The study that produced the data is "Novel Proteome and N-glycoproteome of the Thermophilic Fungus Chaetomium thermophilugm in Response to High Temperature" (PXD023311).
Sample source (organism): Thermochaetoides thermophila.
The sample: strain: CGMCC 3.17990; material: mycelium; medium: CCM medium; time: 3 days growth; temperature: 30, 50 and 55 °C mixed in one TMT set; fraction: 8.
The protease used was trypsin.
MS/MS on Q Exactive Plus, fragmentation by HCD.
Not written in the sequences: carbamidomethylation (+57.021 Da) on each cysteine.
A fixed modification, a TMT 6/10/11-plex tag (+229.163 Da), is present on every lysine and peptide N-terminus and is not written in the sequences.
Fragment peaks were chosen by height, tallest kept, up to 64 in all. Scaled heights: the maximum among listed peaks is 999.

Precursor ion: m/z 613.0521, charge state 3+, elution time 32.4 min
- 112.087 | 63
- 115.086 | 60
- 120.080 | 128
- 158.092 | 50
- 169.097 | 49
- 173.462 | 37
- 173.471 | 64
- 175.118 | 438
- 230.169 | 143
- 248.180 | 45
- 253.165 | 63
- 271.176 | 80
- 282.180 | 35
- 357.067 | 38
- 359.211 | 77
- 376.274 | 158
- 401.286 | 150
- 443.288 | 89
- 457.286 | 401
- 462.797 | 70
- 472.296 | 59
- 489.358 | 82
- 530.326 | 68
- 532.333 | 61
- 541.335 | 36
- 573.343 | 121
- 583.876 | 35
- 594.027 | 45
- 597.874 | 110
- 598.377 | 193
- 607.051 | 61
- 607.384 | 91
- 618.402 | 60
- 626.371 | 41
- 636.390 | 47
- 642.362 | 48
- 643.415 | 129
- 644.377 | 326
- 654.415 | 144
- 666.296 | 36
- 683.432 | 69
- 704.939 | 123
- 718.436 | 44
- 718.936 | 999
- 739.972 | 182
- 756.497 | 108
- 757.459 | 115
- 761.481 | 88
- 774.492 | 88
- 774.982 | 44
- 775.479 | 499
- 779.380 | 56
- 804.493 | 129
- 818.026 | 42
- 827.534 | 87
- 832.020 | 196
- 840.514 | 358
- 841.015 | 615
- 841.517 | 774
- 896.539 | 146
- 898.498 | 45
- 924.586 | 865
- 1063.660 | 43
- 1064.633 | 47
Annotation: [(718.94, "b11++"), (924.59, "y8"), (775.48, "b12++"), (175.12, "y1"), (457.29, "b6++"), (644.38, "b4"), (832.02, "b13++"), (739.97, "y13++"), (401.29, "y3"), (896.54, "b6-NH3"), (654.42, "b10++"), (230.17, "intact tag"), (643.42, "y5"), (573.34, "b3"), (757.46, "b5"), (597.87, "b9++"), (756.50, "y6"), (607.38, "p-H2O+++ isotope"), (827.53, "y7"), (271.18, "y2-NH3"), (359.21, "b1"), (462.80, "y8++"), (683.43, "y12++"), (530.33, "y4"), (112.09, "imm. R-NH3"), (607.05, "p-H2O+++"), (472.30, "b2"), (158.09, "y1-NH3"), (169.10, "int PA"), (1064.63, "b8-NH3"), (626.37, "b4-H2O"), (541.34, "b8++"), (282.18, "int PAI")]
Putative IDs: {"ELTALRPAILEIIR": "99%"}
Error: -3.0 ppm | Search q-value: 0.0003 | Source protein: Uncharacterized protein (CTHT_0040070, G0S8R5) | Protein positions: 428-441 | Measured neutral mass: 1836.134 Da | Order not fixed by the main ion series: none